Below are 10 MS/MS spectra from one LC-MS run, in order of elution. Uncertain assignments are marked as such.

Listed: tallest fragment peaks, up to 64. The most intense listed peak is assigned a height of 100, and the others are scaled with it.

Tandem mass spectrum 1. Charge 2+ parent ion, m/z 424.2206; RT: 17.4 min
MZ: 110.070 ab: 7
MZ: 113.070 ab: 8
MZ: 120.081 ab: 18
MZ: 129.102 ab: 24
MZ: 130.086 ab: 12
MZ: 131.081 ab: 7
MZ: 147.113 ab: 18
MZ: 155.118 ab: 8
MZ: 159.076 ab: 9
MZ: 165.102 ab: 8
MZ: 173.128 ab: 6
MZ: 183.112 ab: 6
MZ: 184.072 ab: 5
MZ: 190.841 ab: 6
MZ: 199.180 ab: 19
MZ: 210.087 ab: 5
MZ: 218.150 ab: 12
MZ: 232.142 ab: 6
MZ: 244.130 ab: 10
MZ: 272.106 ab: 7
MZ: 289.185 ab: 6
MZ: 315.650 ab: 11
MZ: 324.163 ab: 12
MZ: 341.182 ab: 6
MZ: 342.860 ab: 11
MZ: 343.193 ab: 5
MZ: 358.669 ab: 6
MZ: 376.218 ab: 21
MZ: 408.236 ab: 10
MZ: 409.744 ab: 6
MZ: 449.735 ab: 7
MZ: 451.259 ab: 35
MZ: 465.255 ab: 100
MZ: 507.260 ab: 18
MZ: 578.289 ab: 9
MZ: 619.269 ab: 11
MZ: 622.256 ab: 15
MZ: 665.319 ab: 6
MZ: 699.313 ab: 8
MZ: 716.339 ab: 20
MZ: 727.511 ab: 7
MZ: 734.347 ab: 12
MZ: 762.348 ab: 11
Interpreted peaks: y1-H2O = 129.10, y1-NH3 = 130.09, y1 = 147.11, a2 = 155.12, b2-H2O = 165.10, b2 = 183.11, y2 = 218.15, y3 = 289.19, y7-H2O++ = 324.16, b4 = 341.18, y8-H2O++ = 358.67, y4 = 376.22, y5 = 507.26, y6 = 578.29, y7 = 665.32, y8-H2O = 716.34, y8 = 734.35
Ranking:
#1 LS[-18.0106]SAMSAAK [90%]
Precursor mass error: -0.3 ppm; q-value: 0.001

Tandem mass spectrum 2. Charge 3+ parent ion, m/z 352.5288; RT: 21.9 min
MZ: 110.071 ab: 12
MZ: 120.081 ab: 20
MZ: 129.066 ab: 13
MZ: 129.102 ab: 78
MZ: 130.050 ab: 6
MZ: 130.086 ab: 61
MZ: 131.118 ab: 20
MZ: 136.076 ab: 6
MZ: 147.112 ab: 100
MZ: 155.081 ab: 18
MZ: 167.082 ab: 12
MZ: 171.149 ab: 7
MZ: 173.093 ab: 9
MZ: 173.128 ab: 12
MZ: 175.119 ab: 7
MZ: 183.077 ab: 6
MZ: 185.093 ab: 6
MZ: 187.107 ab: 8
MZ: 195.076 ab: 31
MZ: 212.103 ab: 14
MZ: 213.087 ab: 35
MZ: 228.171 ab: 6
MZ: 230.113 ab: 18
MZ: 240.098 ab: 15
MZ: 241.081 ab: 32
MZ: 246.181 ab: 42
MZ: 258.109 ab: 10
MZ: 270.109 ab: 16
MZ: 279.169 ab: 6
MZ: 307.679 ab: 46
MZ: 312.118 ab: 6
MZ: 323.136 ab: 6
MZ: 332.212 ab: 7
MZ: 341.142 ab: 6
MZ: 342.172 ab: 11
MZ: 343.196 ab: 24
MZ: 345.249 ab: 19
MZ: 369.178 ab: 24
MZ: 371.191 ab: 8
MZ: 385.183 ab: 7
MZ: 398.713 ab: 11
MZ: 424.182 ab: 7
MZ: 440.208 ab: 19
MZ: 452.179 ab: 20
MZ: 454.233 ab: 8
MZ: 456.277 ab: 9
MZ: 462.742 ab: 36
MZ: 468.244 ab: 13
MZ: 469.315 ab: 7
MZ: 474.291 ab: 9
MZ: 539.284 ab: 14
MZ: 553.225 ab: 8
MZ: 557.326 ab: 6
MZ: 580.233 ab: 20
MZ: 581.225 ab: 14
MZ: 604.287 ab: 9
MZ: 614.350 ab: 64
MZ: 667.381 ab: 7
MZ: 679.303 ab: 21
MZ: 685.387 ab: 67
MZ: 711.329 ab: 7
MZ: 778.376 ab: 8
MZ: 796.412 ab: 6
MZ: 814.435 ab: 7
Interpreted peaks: AG internal = 129.07, y1-H2O = 129.10, y1-NH3 = 130.09, y1 = 147.11, y3++ = 173.13, T[-18.0106]E-CO internal = 185.09, T[-18.0106]E-H2O internal = 195.08, AGT[-18.0106] internal = 212.10, T[-18.0106]E internal = 213.09, y2-H2O = 228.17, QE-CO internal = 230.11, QE-H2O internal = 240.10, y2 = 246.18, QE internal = 258.11, GT[-18.0106]E internal = 270.11, y5++ = 279.17, y6++ = 307.68, EAGT[-18.0106] internal = 341.14, y7++ = 343.20, y3 = 345.25, GT[-18.0106]EV internal = 369.18, b3 = 371.19, y8-H2O++ = 398.71, y4-H2O = 456.28, y9-H2O++ = 462.74, y4 = 474.29, y5 = 557.33, y6 = 614.35, y7-H2O = 667.38, y7 = 685.39, b7 = 711.33, y8-H2O = 796.41, y8 = 814.44
Ranking:
#1 IQEAGT[-18.0106]EVVK [85%]
Precursor mass error: -1.2 ppm; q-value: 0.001

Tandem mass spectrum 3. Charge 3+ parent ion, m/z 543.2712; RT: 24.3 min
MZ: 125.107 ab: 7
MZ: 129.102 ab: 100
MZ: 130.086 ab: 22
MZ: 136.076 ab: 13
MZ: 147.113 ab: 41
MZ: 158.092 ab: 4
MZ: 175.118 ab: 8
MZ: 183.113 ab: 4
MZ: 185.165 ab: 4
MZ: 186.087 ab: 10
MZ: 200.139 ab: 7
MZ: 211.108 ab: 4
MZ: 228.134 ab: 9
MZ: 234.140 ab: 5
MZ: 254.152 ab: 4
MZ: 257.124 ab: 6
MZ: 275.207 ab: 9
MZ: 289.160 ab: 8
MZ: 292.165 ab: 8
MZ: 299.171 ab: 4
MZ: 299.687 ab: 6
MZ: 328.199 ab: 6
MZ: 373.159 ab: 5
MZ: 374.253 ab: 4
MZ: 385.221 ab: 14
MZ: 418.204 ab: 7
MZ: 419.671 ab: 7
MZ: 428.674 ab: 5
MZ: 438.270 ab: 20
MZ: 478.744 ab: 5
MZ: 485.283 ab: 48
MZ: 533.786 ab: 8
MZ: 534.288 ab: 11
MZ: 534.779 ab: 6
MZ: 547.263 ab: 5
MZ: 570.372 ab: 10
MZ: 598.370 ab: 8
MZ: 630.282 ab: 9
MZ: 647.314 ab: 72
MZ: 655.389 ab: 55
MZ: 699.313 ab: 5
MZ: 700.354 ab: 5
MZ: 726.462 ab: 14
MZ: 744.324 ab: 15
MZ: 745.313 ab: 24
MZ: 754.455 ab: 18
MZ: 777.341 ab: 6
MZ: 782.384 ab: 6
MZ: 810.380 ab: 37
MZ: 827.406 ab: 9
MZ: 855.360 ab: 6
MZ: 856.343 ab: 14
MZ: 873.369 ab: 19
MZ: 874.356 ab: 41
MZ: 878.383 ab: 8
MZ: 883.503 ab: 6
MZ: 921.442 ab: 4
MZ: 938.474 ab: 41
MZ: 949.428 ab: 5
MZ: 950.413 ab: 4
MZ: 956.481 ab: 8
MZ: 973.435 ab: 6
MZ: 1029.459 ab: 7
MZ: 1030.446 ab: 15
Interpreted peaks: none made
Ranking: not identified

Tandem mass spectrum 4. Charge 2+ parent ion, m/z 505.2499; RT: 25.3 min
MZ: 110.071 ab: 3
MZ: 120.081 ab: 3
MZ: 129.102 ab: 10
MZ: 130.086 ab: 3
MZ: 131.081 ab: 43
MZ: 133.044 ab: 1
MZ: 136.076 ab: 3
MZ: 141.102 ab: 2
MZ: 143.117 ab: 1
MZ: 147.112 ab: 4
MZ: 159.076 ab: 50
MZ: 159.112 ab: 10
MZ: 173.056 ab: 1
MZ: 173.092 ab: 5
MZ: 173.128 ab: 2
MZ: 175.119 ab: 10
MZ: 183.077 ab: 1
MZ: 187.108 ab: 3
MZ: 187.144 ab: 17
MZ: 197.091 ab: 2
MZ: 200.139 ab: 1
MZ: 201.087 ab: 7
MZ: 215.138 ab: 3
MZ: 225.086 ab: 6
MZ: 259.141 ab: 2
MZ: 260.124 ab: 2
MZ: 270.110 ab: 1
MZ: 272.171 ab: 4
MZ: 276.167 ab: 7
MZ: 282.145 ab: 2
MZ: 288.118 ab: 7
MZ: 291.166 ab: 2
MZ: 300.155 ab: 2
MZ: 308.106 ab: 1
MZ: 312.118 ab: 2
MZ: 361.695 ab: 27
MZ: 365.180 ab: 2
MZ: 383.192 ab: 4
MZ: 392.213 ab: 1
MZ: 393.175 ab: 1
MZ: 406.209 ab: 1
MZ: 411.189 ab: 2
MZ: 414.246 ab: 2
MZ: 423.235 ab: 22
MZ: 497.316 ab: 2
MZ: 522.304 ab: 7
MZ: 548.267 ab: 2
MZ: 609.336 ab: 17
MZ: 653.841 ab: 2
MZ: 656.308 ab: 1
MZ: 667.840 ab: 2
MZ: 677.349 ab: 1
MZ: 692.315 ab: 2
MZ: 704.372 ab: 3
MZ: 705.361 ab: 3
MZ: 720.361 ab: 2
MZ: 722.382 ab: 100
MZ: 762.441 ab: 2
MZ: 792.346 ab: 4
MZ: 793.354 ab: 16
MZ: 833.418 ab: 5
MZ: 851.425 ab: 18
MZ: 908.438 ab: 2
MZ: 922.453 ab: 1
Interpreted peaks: Imm-F = 120.08, a2 = 131.08, b2 = 159.08, SV-CO internal = 159.11, AE-CO internal = 173.09, y1 = 175.12, AE-H2O internal = 183.08, SV internal = 187.11, AE internal = 201.09, y2-NH3 = 259.14, a3 = 260.12, b3-H2O = 270.11, y2 = 276.17, P[+15.9949]SV-H2O internal = 282.15, b3 = 288.12, P[+15.9949]SV internal = 300.16, y6++ = 361.70, y3-NH3 = 406.21, y3 = 423.24, y4 = 522.30, P[+15.9949]SVFT internal = 548.27, y5 = 609.34, y6-H2O = 704.37, y6-NH3 = 705.36, y6 = 722.38, y7-H2O = 833.42, y7 = 851.43
Ranking:
#1 SAEP[+15.9949]SVFTR [90%]
Precursor mass error: -2.4 ppm; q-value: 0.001

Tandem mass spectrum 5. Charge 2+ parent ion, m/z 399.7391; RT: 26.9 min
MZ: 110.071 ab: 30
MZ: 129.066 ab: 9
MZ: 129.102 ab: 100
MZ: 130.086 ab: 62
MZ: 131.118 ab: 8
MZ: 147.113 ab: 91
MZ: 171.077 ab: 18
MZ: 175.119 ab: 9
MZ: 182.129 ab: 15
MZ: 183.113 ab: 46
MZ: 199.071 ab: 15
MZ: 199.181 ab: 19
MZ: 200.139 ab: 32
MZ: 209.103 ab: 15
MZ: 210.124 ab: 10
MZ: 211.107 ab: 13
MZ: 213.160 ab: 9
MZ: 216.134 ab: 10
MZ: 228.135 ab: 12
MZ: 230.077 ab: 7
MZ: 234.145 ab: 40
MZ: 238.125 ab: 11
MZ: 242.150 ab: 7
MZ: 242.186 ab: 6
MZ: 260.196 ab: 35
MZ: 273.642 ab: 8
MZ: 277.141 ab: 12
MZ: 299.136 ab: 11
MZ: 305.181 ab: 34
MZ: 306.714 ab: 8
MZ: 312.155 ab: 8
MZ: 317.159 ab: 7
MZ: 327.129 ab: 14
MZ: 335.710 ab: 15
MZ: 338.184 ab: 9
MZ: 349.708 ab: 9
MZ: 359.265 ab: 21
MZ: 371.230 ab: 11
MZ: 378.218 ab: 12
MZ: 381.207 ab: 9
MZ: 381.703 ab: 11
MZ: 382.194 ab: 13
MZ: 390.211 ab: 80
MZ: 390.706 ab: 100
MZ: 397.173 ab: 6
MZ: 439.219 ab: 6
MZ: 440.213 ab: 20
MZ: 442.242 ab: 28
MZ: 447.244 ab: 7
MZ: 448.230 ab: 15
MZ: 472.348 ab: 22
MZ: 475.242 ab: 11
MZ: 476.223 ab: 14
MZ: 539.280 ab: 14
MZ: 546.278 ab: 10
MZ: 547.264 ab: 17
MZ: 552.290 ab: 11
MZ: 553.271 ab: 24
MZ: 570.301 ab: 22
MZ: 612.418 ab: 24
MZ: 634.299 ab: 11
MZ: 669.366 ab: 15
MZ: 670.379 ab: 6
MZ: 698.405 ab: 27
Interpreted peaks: b2 = 129.07, y1-H2O = 129.10, y1-NH3 = 130.09, y1 = 147.11, y2-H2O = 242.19, y2 = 260.20, a4 = 299.14, S[-18.0106]EI internal = 312.16, b4 = 327.13, y6++ = 335.71, y3 = 359.27, y7++ = 371.23, b5 = 440.21, y4 = 472.35, b6 = 539.28
Ranking:
#1 GAS[-18.0106]EIVLK [50%]
#2 GASE[-18.0106]IVLK [40%]
The fragments leave the site open.

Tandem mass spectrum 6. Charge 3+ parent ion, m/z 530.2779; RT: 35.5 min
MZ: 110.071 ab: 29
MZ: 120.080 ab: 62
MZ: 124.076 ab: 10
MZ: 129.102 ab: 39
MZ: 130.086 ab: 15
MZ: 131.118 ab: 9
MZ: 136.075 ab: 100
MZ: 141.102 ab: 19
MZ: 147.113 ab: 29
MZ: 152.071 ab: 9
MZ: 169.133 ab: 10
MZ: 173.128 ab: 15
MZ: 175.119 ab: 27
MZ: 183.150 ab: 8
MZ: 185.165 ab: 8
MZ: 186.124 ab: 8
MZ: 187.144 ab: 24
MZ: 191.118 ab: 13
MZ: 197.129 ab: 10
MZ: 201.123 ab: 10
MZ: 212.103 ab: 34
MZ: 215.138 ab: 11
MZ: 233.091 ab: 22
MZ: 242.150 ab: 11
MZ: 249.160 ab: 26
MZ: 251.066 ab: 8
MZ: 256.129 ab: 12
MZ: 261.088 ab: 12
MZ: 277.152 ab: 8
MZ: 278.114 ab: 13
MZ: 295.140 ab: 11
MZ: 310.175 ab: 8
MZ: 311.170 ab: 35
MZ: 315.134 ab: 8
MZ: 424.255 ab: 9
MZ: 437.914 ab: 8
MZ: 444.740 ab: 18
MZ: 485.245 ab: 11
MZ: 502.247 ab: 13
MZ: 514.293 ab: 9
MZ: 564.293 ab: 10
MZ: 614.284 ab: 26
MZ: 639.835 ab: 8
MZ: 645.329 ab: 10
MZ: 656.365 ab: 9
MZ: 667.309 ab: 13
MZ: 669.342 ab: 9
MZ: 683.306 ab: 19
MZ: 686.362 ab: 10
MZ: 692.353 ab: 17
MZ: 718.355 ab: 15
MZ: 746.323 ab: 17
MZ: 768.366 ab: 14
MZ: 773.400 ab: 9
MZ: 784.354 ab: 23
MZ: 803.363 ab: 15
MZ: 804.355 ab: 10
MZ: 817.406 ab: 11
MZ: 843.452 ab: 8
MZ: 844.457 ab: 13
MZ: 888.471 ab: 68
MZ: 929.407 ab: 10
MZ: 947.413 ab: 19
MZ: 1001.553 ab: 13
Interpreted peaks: Imm-Y = 136.08, y1 = 175.12, b2-NH3 = 261.09, b2 = 278.11, PNV internal = 311.17, PNVL internal = 424.26, y12+++ = 437.91, y8++ = 444.74, y5 = 564.29, y12++ = 656.37, y6 = 692.35, y8 = 888.47, y9 = 1001.55
Ranking:
#1 YNPNVLPVQCTGKR [85%]
Precursor mass error: -4.6 ppm; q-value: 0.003

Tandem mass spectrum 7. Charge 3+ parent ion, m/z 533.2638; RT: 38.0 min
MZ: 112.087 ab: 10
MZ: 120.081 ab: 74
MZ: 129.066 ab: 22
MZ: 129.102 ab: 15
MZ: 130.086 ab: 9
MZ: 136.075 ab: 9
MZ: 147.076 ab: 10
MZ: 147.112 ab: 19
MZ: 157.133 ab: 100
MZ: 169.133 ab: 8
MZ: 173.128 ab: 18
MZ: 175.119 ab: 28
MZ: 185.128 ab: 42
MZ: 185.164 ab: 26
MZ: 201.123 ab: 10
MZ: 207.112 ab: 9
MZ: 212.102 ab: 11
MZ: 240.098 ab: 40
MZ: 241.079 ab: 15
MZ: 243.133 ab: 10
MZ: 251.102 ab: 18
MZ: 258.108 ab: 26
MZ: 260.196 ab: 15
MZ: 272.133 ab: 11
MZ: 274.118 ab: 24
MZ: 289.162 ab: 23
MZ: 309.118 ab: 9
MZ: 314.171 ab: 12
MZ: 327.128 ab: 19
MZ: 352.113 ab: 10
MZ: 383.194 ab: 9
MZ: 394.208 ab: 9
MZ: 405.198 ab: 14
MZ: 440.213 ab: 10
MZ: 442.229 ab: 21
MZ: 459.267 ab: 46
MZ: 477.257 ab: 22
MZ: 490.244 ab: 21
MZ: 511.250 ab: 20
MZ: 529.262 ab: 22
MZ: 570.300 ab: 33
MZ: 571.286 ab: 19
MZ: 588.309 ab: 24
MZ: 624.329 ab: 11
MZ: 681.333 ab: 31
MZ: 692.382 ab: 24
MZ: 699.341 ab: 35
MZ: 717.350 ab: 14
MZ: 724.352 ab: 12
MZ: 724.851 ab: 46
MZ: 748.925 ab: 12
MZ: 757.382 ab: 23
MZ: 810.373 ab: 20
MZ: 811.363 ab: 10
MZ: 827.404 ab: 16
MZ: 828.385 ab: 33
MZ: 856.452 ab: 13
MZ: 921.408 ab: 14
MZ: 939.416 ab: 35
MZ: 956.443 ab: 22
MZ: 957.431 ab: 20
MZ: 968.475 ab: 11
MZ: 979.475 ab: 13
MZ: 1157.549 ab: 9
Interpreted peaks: none made
Ranking: no peptide assigned

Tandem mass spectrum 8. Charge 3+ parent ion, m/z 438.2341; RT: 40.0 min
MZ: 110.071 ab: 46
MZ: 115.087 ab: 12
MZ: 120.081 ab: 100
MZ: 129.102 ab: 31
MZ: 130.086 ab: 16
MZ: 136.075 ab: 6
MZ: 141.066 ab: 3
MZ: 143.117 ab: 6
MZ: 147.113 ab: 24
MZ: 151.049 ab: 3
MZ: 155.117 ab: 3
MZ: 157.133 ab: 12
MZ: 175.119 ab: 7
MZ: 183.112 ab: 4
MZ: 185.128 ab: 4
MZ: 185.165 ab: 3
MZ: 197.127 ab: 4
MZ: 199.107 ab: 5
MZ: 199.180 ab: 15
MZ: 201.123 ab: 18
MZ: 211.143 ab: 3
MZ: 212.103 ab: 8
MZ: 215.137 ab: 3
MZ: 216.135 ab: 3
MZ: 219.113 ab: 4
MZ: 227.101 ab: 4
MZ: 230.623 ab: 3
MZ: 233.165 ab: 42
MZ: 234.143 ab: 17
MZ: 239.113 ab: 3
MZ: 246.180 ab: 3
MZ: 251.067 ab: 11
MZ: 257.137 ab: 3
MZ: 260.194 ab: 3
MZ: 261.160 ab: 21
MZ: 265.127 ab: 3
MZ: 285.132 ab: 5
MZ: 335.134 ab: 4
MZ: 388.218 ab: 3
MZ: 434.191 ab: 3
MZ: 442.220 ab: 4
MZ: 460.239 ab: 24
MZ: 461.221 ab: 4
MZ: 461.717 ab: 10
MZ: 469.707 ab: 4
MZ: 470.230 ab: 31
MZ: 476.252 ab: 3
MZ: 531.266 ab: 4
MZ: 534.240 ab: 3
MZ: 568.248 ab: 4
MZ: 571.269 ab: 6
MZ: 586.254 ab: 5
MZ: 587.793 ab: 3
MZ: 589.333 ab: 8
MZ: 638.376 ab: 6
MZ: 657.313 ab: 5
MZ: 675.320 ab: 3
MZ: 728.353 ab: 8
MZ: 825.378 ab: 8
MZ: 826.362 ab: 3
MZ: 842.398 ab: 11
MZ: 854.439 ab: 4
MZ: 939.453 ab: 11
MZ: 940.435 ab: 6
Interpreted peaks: none made
Ranking: unassigned

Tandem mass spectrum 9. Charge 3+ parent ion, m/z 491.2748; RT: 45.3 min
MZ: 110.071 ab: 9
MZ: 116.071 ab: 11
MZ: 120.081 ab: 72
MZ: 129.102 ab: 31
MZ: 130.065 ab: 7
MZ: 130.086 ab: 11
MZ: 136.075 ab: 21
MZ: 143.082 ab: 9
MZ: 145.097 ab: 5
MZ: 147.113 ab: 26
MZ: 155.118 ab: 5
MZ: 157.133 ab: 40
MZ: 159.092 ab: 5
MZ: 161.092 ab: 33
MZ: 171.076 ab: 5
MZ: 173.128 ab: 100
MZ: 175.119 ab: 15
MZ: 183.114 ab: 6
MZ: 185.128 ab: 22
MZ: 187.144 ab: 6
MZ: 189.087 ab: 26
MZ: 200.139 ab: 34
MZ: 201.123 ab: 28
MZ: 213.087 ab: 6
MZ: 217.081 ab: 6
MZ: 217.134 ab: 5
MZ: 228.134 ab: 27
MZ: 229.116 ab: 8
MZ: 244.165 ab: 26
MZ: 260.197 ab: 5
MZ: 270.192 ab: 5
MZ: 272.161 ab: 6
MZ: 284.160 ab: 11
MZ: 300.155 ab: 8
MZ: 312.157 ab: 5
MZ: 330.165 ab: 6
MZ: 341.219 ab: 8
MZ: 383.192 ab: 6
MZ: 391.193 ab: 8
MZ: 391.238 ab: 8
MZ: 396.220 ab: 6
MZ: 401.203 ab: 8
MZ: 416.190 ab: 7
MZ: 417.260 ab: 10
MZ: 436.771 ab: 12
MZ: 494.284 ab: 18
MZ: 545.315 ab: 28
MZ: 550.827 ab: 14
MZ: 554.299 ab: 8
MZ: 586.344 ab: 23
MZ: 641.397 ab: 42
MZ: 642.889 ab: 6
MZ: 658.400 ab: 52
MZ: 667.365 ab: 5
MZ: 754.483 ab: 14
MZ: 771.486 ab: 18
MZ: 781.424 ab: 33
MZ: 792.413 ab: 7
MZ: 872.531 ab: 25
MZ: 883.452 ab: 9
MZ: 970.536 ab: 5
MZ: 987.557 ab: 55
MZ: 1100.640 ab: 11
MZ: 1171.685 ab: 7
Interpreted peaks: none made
Ranking: no confident match

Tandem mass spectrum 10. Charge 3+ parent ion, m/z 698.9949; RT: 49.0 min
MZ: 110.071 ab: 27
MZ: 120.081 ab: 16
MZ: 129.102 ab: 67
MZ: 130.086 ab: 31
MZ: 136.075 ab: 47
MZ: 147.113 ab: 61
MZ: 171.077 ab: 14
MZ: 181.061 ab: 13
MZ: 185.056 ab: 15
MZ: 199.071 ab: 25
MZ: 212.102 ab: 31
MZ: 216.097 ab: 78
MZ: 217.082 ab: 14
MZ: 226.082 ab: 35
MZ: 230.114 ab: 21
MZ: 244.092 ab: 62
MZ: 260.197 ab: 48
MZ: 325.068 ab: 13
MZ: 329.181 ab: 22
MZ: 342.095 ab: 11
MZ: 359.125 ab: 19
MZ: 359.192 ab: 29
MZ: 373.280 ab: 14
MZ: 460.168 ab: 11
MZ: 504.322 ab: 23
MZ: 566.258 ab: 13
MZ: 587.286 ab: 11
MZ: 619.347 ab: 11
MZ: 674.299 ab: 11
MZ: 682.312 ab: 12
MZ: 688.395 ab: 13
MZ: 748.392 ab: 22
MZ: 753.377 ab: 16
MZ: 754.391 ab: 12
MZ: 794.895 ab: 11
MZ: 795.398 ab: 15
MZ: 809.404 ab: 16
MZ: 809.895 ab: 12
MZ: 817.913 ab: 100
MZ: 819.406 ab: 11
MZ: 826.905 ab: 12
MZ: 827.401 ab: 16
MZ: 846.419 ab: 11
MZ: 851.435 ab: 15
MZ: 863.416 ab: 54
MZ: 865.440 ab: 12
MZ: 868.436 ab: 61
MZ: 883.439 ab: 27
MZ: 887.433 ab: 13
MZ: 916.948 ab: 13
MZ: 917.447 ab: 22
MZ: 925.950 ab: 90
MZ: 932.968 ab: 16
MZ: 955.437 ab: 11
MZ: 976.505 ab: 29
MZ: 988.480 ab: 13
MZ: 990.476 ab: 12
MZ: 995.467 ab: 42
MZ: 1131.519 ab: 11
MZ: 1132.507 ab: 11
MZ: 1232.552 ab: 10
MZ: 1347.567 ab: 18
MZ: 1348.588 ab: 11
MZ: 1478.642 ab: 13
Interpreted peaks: y1-H2O = 129.10, y1-NH3 = 130.09, Imm-Y = 136.08, y1 = 147.11, DT-H2O internal = 199.07, PN internal = 212.10, a2 = 216.10, DT internal = 217.08, b2-H2O = 226.08, b2 = 244.09, y2 = 260.20, b3-NH3 = 342.10, y3 = 373.28, b4 = 460.17, y4 = 504.32, y5 = 619.35, y6 = 748.39, y13-NH3++ = 809.40, y13++ = 817.91, y7 = 863.42, y14++ = 868.44, y15-H2O++ = 916.95, y15-H2O++ 13C = 917.45, y15++ = 925.95, y8 = 976.51, y16++ = 990.48
Ranking:
#1 NEDTPNRQYLDEDMLLK selected as M+1 [90%]

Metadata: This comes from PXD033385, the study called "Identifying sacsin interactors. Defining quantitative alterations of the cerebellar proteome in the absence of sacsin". The study covers Homo sapiens and Mus musculus. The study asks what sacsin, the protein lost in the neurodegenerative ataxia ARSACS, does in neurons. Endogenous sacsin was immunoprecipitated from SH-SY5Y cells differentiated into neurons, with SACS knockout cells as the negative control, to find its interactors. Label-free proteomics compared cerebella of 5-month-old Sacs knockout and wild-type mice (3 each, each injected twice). Recorded for this sample: strain: C57BL/6; material: cerebellum; genotype: Sacs knockout; extract: whole tissue lysate (8 M urea); method: Orbitrap Exploris 480. The peptides come from proteins digested with trypsin. Fragmentation method: HCD.